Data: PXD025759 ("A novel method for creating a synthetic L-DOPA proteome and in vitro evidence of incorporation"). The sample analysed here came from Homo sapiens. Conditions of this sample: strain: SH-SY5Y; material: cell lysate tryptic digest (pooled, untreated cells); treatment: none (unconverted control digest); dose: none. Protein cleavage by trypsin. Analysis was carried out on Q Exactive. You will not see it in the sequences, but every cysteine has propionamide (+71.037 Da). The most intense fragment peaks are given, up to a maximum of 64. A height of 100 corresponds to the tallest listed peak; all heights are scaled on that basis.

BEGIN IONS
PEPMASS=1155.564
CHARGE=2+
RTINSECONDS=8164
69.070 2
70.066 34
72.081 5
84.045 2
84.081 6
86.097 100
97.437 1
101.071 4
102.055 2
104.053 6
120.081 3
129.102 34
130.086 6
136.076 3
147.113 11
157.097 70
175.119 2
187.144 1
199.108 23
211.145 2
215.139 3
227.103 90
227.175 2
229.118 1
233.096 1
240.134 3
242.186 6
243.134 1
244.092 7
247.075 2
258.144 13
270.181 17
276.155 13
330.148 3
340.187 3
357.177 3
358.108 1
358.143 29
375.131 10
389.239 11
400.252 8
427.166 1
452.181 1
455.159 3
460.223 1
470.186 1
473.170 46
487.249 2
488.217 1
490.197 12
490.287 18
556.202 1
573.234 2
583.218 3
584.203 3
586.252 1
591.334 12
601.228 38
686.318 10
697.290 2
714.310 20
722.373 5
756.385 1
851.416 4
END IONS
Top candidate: [Carbamyl]-LIPEMDQIFTEVEMTTLEK, probability 90%
PTMs: carbamylation on the N-terminus
Intensity explained: 90%
Bonds covered: 9 of 18
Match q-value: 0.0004
From protein: Hypoxia up-regulated protein 1 (HYOU1, Q9Y4L1)
Residues: 841-859
Observed mass: 2309.113 Da
Order taken from the database: P3-V12
What each peak is: {"immonium L/I": 86.10, "internal-PE": 227.10, "b1": 157.10, "internal-PEMD": 473.17, "internal-PEMDQ": 601.23, "immonium P": 70.07, "a1": 129.10, "internal-PEM": 358.14, "internal-PE-CO": 199.11, "internal-PEMDQI": 714.31, "y4": 490.29, "b2": 270.18, "y2": 276.16, "y2-H2O": 258.14, "y5": 591.33, "y1": 147.11, "y3": 389.24, "internal-MDQ": 375.13, "internal-DQ": 244.09, "y1-NH3": 130.09, "immonium K-NH3": 84.08, "immonium M": 104.05, "a2": 242.19, "y6": 722.37, "immonium V": 72.08, "immonium Q": 101.07, "y7": 851.42, "internal-IPE": 340.19, "internal-DQI": 357.18, "internal-TL": 215.14, "immonium F": 120.08, "internal-IP": 211.15, "internal-MD": 247.08, "immonium E": 102.06, "immonium E-H2O": 84.05, "internal-MT": 233.10, "internal-MDQI": 488.22, "internal-TL-CO": 187.14, "internal-EV": 229.12, "internal-LE": 243.13}